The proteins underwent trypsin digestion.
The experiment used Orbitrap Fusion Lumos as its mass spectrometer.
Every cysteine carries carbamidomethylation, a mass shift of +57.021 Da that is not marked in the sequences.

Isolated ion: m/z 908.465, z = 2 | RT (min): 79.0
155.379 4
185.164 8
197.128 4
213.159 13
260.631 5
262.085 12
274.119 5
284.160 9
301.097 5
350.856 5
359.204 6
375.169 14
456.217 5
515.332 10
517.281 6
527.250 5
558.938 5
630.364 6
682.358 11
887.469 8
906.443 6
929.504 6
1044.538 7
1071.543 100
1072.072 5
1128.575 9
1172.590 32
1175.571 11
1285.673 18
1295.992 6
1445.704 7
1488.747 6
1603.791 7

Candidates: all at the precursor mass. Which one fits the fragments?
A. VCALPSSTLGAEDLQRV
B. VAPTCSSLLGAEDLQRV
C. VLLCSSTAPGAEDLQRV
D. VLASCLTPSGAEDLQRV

Choice D, VLASCLTPSGAEDLQRV.

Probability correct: 0.99
Annotation:
a2: 185.164
b2: 213.159
int CL: 274.119
int CLT: 375.169
y4: 515.332
y5: 630.364
y8: 887.469
y10: 1071.543
y11: 1172.590
y12: 1285.673
y13: 1445.704
y15: 1603.791